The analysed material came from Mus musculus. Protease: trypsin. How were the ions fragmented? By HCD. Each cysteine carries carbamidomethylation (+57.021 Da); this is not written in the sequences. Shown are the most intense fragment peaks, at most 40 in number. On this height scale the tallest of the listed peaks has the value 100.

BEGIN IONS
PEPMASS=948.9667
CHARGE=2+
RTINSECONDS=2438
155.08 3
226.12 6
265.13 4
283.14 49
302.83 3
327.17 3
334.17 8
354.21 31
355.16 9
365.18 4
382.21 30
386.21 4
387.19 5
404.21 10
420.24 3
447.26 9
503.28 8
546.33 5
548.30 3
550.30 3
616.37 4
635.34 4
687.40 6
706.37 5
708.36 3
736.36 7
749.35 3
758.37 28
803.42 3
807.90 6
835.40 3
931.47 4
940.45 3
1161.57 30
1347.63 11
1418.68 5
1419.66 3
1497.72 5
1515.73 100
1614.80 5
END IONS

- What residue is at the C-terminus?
  It is lysine (K).

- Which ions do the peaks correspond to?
  b2 = 155.08, internal PQ = 226.12, b3-H2O = 265.13, b3 = 283.14, internal PTQ = 327.17, a4 = 354.21, internal PAGE = 355.16, b4-NH3 = 365.18, b4 = 382.21, y4 = 420.24, y6 = 548.30, b6 = 550.30, y7 = 635.34, y8 = 706.37, b8 = 736.36, y16 2+ = 758.37, y17 2+ = 807.90, y9 = 835.40, p-NH3 2+ = 940.45, y12 = 1161.57, y14 = 1347.63, y15 = 1418.68, y16-H2O = 1497.72, y16 = 1515.73, y17 = 1614.80

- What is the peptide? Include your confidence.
  GPQVPAGEPTQEASGATATK
Estimated confidence: 99%
Could also be: -